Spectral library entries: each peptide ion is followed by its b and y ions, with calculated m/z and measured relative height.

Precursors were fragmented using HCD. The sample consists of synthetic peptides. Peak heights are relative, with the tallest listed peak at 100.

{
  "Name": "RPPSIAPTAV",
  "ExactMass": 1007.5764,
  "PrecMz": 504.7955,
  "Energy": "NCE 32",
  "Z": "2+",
  "mz": [118.086, 189.123, 254.161, 290.171, 311.687, 360.214, 387.224, 410.737, 438.246, 446.256, 458.261, 551.330, 622.367, 820.468, 891.505],
  "intensity": [18, 20, 1, 2, 10, 5, 16, 5, 4, 2, 2, 20, 100, 40, 27],
  "ion": ["y1", "y2", "b2", "y3", "b6(2+)", "b7(2+)", "y4", "b8(2+)", "b4", "b9(2+)", "y5", "b5", "b6", "b8", "b9"]
}

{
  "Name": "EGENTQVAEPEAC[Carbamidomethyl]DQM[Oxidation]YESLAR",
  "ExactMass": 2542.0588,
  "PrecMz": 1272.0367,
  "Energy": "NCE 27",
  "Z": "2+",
  "mz": [175.119, 246.156, 316.114, 359.240, 430.157, 446.272, 531.205, 575.315, 659.263, 738.378, 758.332, 793.335, 829.369, 885.413, 958.411, 1006.938, 1013.472, 1055.464, 1114.483, 1128.499, 1184.507, 1255.544, 1288.530, 1359.567, 1585.662, 1714.705, 1785.742, 1884.810],
  "intensity": [7, 8, 1, 4, 4, 13, 6, 7, 13, 7, 24, 7, 15, 4, 32, 2, 8, 1, 1, 6, 3, 3, 9, 11, 100, 18, 28, 7],
  "ion": ["y1", "y2", "b3", "y3", "b4", "y4", "b5", "y5", "b6", "y6", "b7", "y13(2+)", "b8", "y7", "b9", "y17(2+)", "y8", "b10", "y19(2+)", "y9", "b11", "b12", "y10", "y11", "y13", "y14", "y15", "y16"]
}

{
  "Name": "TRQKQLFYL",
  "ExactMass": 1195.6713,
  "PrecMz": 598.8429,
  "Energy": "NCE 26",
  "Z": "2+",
  "mz": [132.102, 258.156, 295.165, 378.230, 386.215, 442.234, 451.764, 514.310, 533.296, 548.319, 555.318, 642.368, 683.376, 755.452, 811.471, 902.521, 939.530, 1065.584],
  "intensity": [2, 7, 63, 6, 6, 9, 53, 13, 100, 1, 3, 20, 3, 37, 1, 69, 3, 3],
  "ion": ["y1", "b2", "y2", "b6(2+)", "b3", "y3", "b7(2+)", "b4", "b8(2+)", "y8(2+)", "y4", "b5", "y5", "b6", "y6", "b7", "y7", "b8"]
}

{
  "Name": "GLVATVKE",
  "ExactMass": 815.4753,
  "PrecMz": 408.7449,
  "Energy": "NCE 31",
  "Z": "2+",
  "mz": [148.060, 171.113, 270.181, 276.155, 375.224, 476.271, 547.309, 646.377],
  "intensity": [6, 65, 19, 100, 21, 34, 69, 37],
  "ion": ["y1", "b2", "b3", "y2", "y3", "y4", "y5", "y6"]
}

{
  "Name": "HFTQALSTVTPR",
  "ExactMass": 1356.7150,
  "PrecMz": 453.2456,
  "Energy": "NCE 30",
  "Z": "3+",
  "mz": [175.119, 257.624, 272.172, 285.135, 293.143, 373.219, 386.182, 393.201, 472.288, 514.241, 573.336, 585.278, 660.367, 698.362, 773.452],
  "intensity": [13, 13, 16, 26, 10, 32, 6, 2, 35, 36, 31, 100, 89, 12, 7],
  "ion": ["y1", "b4(2+)", "y2", "b2", "b5(2+)", "y3", "b3", "b7(2+)", "y4", "b4", "y5", "b5", "y6", "b6", "y7"]
}

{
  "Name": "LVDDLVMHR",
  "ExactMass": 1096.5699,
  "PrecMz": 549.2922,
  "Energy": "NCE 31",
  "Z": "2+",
  "mz": [175.119, 213.160, 312.178, 328.187, 385.703, 443.214, 492.750, 542.287, 556.298, 655.366, 770.398, 885.425, 984.493],
  "intensity": [13, 24, 9, 8, 4, 48, 17, 26, 4, 18, 18, 100, 12],
  "ion": ["y1", "b2", "y2", "b3", "y6(2+)", "b4", "y8(2+)", "y4", "b5", "b6", "y6", "y7", "y8"]
}

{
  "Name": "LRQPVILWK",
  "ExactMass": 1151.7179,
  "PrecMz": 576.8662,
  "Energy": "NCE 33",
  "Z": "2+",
  "mz": [147.113, 248.156, 270.192, 297.690, 333.192, 354.232, 398.251, 410.774, 446.276, 503.813, 559.360, 594.372, 707.456, 755.481, 820.540, 883.540, 1006.620],
  "intensity": [39, 2, 6, 7, 46, 5, 7, 2, 11, 4, 5, 26, 65, 5, 100, 1, 22],
  "ion": ["y1", "b4(2+)", "b2", "b5(2+)", "y2", "b6(2+)", "b3", "b7(2+)", "y3", "b8(2+)", "y4", "b5", "b6", "y6", "b7", "y7", "b8"]
}

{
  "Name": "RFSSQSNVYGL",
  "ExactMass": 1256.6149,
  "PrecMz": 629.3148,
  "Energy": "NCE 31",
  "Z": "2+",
  "mz": [132.102, 189.123, 303.653, 304.177, 352.187, 391.209, 404.191, 453.725, 478.241, 606.299, 693.331, 807.374, 906.443, 1069.506, 1126.528],
  "intensity": [15, 27, 3, 2, 19, 4, 4, 26, 3, 17, 10, 84, 100, 30, 16],
  "ion": ["y1", "y2", "b5(2+)", "b2", "y3", "b3", "b7(2+)", "b8(2+)", "b4", "b5", "b6", "b7", "b8", "b9", "b10"]
}